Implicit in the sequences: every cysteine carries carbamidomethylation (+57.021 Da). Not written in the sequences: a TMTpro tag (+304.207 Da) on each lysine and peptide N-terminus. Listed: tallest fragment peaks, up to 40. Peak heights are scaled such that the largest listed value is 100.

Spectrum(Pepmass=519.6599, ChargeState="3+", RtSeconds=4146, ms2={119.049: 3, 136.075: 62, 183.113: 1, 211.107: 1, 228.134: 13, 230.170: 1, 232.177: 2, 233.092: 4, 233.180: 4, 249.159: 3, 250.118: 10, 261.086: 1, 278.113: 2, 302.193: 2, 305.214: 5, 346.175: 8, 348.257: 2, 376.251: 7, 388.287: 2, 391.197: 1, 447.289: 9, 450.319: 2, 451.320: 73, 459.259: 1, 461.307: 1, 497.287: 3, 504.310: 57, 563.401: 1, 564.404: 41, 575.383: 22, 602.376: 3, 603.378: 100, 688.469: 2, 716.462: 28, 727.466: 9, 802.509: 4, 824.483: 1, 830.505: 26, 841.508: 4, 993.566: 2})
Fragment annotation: {"451.320": "y1", "564.404": "y2", "727.466": "y3", "841.508": "y4", "376.251": "b1", "447.289": "b2", "504.310": "b3", "603.378": "b4", "716.462": "b5", "830.505": "b6", "993.566": "b7", "824.483": "y4-NH3", "348.257": "a1", "575.383": "a4", "688.469": "a5", "802.509": "a6", "228.134": "LN internal", "250.118": "NY-CO internal", "278.113": "NY internal", "391.197": "LNY internal", "136.075": "Imm-Y", "305.214": "intact tag"}
Possible peptides: {"AAGVLNYLK": 0.99}
Modified residues: only the fixed ones; Calculated monoisotopic mass: 1555.9583 Da; Cleavages seen: 8 of 8; Neutral mass: 1555.958 Da

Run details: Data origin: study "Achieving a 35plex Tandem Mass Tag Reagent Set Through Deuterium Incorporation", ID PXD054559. Source organism: Homo sapiens. The sample: material: cells. Protease used: trypsin. Fragmentation was carried out by HCD.